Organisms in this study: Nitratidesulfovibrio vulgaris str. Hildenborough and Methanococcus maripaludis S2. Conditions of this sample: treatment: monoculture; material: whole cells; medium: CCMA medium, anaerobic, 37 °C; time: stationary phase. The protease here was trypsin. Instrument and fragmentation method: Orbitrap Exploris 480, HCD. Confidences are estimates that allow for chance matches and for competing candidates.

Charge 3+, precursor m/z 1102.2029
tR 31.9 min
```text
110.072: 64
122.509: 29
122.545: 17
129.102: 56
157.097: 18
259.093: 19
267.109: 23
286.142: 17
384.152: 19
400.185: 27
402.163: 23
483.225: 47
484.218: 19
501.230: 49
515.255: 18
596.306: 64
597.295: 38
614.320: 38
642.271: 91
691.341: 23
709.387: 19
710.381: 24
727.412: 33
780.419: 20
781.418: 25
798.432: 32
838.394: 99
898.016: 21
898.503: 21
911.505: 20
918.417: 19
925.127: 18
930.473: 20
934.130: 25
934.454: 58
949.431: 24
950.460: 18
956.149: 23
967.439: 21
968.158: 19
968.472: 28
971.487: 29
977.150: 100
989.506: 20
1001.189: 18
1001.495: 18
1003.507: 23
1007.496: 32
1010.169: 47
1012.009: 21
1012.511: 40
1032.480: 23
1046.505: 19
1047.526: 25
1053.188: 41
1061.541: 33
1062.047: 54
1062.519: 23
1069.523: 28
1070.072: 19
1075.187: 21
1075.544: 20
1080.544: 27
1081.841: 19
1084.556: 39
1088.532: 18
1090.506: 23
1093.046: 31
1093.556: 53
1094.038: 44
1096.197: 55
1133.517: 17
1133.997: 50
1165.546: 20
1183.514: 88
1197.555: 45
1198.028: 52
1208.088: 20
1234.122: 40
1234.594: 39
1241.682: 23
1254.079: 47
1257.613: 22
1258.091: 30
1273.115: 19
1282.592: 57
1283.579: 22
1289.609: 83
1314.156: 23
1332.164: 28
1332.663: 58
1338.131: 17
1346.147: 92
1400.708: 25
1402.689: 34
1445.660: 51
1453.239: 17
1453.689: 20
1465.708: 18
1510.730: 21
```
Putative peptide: VGENTILAIKSDVEM[+15.9949]DKYVSEEPVHEVEE 0.99
Mods: oxidation on M15
Elemental formula: C142H226N34O54S
Error: +5.0 ppm
Intensity explained: 57%
Organism: Methanococcus maripaludis
Observed mass: 3303.587 Da
Residues whose order the peaks leave open: V1-G2, K10-D12, V13-E14, M15-K17, S20-E21, P23-V24, E26-E29
Peak annotations:
* 642.27 = y5
* 838.39 = y7
* 967.44 = y8
* 484.22 = y8^2
* 1183.51 = y10
* 1282.59 = y11
* 1445.66 = y12
* 918.42 = y15^2
* 1197.56 = y20^2
* 1254.08 = y21^2
* 1289.61 = y22^2
* 1346.15 = y23^2
* 1402.69 = y24^2
* 157.10 = b2
* 286.14 = b3
* 400.19 = b4
* 501.23 = b5
* 614.32 = b6
* 727.41 = b7
* 798.43 = b8
* 911.51 = b9
* 1241.68 = b12
* 930.47 = b17^2
* 1012.01 = b18^2
* 1061.54 = b19^2
* 1234.12 = b22^2
* 1332.16 = b24^2
* 1400.71 = b25^2
* 259.09 = y2-H2O
* 949.43 = y8-H2O
* 1165.55 = y20-CH4SO^2
* 483.23 = b5-H2O
* 596.31 = b6-H2O
* 597.30 = b6-NH3
* 709.39 = b7-H2O
* 710.38 = b7-NH3
* 780.42 = b8-H2O
* 781.42 = b8-NH3
* 1003.51 = b18-NH3^2
* 129.10 = a2
* 1096.20 = parent-H2O^3
* 267.11 = HE internal
* 402.16 = GENT internal
* 691.34 = PVHEVE internal
* 110.07 = immonium H
* 1012.51 = b18^2+i
* 1062.05 = b19^2+i
* 1332.66 = b24^2+i